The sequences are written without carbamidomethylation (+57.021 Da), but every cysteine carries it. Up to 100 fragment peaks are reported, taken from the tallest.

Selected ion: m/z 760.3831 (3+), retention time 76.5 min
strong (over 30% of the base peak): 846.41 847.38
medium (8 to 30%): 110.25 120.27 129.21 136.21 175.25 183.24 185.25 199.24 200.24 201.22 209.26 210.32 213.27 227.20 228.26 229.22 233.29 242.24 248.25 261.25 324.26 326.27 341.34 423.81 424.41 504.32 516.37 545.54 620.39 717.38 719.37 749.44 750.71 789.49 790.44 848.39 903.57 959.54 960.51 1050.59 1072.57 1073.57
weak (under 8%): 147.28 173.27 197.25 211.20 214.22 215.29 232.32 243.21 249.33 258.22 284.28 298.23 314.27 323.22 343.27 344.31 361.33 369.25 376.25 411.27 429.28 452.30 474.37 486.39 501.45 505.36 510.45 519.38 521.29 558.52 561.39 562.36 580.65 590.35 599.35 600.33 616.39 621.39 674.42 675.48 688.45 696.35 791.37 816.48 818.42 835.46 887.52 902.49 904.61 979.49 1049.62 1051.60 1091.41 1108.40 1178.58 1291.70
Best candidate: VNSFCNIDSAVLLPEVW[Trp->Kynurenin]VGR
Chance of being right: 90%
Also possible: -
Formula: C101H159N27O31S | Precursor error: -6.2 ppm | Intensity explained: 32% | Protein match: Glucose-1-phosphate adenylyltransferase (glgC, P0A6V3) | Species: Escherichia coli
Peak identities:
y1: 175.25
y4: 521.29
y4++: 261.25
y5: 620.39
y6: 749.44
y7: 846.41
y7++: 423.81
y8: 959.54
y9: 1072.57
b7: 835.46
b10: 1108.40
b13++: 717.38
y4-NH3: 504.32
b7-NH3: 818.42
b10-NH3: 1091.41
y5 isotope: 621.39
y7 isotope: 847.38
y8 isotope: 960.51
y9 isotope: 1073.57

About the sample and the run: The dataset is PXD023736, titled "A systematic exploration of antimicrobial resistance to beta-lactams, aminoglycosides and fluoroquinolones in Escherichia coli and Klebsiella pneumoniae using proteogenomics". Taxon: Escherichia coli. Recorded for this sample: material: cell pellet; medium: Mueller-Hinton II broth; time: overnight culture. Protease: trypsin. These are HCD spectra acquired on Orbitrap Fusion Lumos. Expect fragment mass errors of up to 0.5 m/z.